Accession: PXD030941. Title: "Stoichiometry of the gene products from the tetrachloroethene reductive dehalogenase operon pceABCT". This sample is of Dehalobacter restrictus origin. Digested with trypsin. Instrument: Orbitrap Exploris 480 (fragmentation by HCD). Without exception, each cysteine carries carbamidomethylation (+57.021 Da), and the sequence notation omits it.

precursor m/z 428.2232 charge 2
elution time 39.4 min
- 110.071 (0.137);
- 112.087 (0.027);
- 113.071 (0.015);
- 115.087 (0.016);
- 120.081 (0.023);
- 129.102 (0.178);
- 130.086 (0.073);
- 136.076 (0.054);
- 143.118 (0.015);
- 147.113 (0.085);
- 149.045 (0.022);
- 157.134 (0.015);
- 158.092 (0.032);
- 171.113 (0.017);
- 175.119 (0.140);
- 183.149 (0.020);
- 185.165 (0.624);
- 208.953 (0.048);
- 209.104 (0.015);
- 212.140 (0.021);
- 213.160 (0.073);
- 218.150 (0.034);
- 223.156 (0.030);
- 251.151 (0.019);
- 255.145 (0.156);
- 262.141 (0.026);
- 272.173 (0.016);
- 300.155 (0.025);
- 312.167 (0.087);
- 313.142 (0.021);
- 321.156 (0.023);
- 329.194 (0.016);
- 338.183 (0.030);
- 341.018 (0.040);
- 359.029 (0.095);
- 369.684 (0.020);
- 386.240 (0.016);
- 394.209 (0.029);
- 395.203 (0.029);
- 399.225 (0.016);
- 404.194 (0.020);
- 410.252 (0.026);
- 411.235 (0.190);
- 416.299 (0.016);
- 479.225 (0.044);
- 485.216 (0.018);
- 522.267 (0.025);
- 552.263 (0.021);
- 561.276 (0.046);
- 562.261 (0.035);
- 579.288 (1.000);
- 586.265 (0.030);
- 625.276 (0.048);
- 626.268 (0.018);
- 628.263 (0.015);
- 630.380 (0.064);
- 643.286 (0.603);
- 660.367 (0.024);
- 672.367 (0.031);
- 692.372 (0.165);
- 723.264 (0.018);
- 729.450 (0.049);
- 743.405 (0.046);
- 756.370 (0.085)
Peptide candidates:
* VIGTM(ox)YR (confidence 0.99)
PTMs: oxidation on M5
Error: -0.2 ppm
Bonds covered: 6 of 6
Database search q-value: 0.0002
Taxon: Dehalobacter restrictus
Precursor neutral mass: 854.432 Da
Order not shown by the fragments: none
Matched peaks: 579.288 -> y5-CH4SO; 185.165 -> a2; 643.286 -> y5; 692.372 -> y6-CH4SO; 175.119 -> y1; 756.370 -> y6; 213.160 -> b2; 136.076 -> imm Y; 625.276 -> y5-H2O; 158.092 -> y1-NH3; 586.265 -> y4; 338.183 -> y2; 112.087 -> imm R-NH3; 522.267 -> y4-CH4SO; 321.156 -> y2-NH3; 313.142 -> y5-H2O²⁺; 369.684 -> y6-H2O²⁺; 485.216 -> y3